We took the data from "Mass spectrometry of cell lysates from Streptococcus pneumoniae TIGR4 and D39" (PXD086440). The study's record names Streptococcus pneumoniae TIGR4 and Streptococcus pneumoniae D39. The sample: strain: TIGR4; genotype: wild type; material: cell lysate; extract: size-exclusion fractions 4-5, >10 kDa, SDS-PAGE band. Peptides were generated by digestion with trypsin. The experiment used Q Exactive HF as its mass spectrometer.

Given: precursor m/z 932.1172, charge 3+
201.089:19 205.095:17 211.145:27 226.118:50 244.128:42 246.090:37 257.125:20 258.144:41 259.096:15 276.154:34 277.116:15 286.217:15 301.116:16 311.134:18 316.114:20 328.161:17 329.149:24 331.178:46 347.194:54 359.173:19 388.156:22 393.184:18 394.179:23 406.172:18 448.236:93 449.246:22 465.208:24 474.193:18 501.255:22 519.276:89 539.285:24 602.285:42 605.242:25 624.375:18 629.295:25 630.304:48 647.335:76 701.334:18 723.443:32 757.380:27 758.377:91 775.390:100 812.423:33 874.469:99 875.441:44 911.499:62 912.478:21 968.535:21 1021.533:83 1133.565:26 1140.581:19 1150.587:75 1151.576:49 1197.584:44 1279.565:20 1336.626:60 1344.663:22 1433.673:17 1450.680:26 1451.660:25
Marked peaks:
* 201.089 = int(AE)
* 205.095 = int(GF)
* 211.145 = int(PI)
* 244.128 = int(DK)
* 246.090 = b3
* 257.125 = int(QQ)
* 258.144 = y2-H2O
* 276.154 = y2
* 277.116 = int(EF)
* 301.116 = int(NGE)
* 316.114 = int(GEE)
* 328.161 = int(QQA)
* 331.178 = a4
* 347.194 = y3
* 359.173 = b4
* 448.236 = y4
* 474.193 = b5
* 519.276 = y5
* 539.285 = int(PIVGGD)
* 602.285 = b6
* 630.304 = y6-NH3
* 647.335 = y6
* 757.380 = y7-H2O
* 758.377 = b16(2+)
* 775.390 = y7
* 812.423 = b8
* 874.469 = y8
* 911.499 = b9
* 968.535 = b10
* 1021.533 = y9
* 1133.565 = y10-NH3
* 1140.581 = b12
* 1150.587 = y10
* 1197.584 = b13
* 1336.626 = y12
* 1344.663 = b14
* 1433.673 = y13-NH3
* 1450.680 = y13
Suggested sequence: GMGIDKPIVGGDGFNGEEFVQQATAEK
Estimated confidence: 0.99
Modifications: none | Error: +0.6 ppm | Organism: Streptococcus pneumoniae